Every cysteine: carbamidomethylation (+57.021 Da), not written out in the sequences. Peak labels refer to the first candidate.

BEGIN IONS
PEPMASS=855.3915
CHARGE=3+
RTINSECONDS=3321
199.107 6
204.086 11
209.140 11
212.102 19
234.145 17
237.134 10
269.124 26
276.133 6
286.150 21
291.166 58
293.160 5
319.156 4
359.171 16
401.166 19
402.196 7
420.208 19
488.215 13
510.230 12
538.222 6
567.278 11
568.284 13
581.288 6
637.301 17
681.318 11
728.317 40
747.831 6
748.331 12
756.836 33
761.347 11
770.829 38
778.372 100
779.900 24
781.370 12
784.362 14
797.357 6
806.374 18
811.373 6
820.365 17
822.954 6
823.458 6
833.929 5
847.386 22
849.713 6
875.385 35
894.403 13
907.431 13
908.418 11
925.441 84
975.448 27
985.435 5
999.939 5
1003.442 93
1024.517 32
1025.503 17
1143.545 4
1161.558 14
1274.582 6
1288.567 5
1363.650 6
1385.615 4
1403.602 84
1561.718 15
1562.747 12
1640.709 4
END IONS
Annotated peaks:
199.107	int. PT
209.140	int. HV-CO
212.102	int. PN
234.145	y2
237.134	int. HV
269.124	b2-NH3
276.133	b5-NH3^2
286.150	b2
291.166	y3
359.171	int. FPN
401.166	int. PTSD
402.196	y4-H2O
420.208	y4
488.215	int. PNFE
538.222	int. PTSDH
567.278	y5
568.284	b5
581.288	y10^2
681.318	y6
728.317	b6
761.347	y7-NH3
770.829	b13^2
778.372	y7
781.370	y14^2
811.373	b14-H2O^2
820.365	b14^2
847.386	a7
849.713	precursor-NH3^3
875.385	b7
907.431	y8-H2O
908.418	y8-NH3
925.441	y8
975.448	a8
985.435	b8-H2O
1003.442	b8
1024.517	y9
1143.545	y10-H2O
1161.558	y10
1288.567	b11
1403.602	b12
1561.718	y14
Top hit: ERPNACFQPTSDHVFPNFEGSK [very strong]
Mods: only the fixed ones; Elemental formula: C112H162N32O36S; Error: -0.9 ppm; Intensity explained: 80%; Cleavages seen: 15 of 21; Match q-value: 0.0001; Protein match: Carboxylic ester hydrolase (DPMN_140270, A0A9D4G7A5); Location: 89-110; Protein's organism: Dreissena polymorpha; Residues the ladder does not order: E1-R2, P3-A5, P9-S11, S21-K22

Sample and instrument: Sample organism: Dreissena polymorpha. Proteins were subjected to digestion with trypsin. The mass spectrometer used for acquisition was Q Exactive HF.